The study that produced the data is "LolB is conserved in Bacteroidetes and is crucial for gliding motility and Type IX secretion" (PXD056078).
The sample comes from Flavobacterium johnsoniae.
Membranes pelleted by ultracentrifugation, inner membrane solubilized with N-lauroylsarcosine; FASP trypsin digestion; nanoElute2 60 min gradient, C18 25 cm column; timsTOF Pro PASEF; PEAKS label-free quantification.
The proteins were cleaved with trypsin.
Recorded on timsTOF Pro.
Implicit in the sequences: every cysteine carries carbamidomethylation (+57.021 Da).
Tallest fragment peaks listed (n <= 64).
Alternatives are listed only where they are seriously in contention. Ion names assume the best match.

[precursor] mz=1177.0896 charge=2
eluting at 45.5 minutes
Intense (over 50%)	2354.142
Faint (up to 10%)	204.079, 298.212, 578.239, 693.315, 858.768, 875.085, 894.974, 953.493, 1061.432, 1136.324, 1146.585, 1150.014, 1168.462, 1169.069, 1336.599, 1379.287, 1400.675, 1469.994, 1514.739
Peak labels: 298.212 = b3, 953.493 = b9, 1400.675 = y12, 1514.739 = y13
Candidate: AILICNPGNPTGYLYSETEIK
Confidence: possible
Observed mass: 2352.165 Da